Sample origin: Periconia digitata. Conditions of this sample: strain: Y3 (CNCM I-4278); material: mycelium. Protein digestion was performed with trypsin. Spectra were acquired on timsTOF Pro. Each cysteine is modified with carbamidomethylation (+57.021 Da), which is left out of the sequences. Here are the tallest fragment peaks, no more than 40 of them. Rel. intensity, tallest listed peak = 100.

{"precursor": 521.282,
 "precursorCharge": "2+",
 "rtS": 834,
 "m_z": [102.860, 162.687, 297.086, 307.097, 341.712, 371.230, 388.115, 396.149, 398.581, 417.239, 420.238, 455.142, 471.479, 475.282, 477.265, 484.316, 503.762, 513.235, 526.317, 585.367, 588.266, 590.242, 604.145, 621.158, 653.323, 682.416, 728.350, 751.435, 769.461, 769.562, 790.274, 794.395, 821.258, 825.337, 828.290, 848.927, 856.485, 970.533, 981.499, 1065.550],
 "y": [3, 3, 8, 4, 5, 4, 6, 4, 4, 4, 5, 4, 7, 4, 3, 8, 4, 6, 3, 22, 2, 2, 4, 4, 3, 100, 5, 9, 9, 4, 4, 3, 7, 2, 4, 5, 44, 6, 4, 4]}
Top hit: ANSSPTIPVR, confident
Chemical formula: C44H76N14O15 | Matched intensity: 65% | Cleavages seen: 7 of 9 | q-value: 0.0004 | Protein match: Phosphoglycerate mutase-like protein (PDIGIT_LOCUS15704, A0A9W4UXF6) | Organism: Periconia digitata | Observed mass: 1040.549 Da | Specificity: one end was not made by the enzyme | Residues whose order the peaks leave open: P8-R10
Annotated peaks:
| m/z | ion |
|---|---|
| 341.712 | y6^2+ |
| 371.230 | y3 |
| 420.238 | y8-NH3^2+ |
| 477.265 | y9-NH3^2+ |
| 484.316 | y4 |
| 585.367 | y5 |
| 653.323 | b7-H2O |
| 682.416 | y6 |
| 751.435 | y7-H2O |
| 769.461 | y7 |
| 856.485 | y8 |
| 970.533 | y9 |